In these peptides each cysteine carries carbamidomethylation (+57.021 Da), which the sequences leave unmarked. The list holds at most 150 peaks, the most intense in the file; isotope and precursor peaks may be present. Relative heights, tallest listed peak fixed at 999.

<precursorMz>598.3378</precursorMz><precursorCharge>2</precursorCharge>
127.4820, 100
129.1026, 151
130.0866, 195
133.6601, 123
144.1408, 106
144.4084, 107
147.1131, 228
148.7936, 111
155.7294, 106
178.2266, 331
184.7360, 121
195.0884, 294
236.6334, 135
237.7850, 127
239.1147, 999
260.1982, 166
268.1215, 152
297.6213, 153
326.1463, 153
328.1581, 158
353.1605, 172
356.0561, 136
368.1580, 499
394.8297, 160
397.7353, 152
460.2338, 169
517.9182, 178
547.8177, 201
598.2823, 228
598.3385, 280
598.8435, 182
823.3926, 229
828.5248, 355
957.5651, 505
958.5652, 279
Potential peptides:
1. THEIINDLLK (0.99)
Monoisotopic mass: 1194.6608 Da | Precursor error: +0.2 ppm | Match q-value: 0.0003 | Source protein: LCCL domain-containing protein (PBANKA_1300700, A0A509API0) | Protein positions: 925-934 | Neutral mass: 1194.661 Da | Residues whose order the peaks leave open: I4-D7
Peak labels: 129.1026 y1-H2O | 130.0866 y1-NH3 | 147.1131 y1 | 239.1147 b2 | 260.1982 y2 | 368.1580 b3 | 460.2338 b8-NH3^2 | 547.8177 y9^2 | 598.3385 precursor^2 | 598.8435 precursor^2 iso1 | 823.3926 b7 | 828.5248 y7 | 957.5651 y8 | 958.5652 y8 iso1

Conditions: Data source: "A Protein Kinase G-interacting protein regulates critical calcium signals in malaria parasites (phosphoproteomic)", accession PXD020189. Origin (species): Plasmodium berghei ANKA. Conditions of this sample: strain: ANKA. The digestion used trypsin. The spectra were recorded on Orbitrap Fusion Lumos.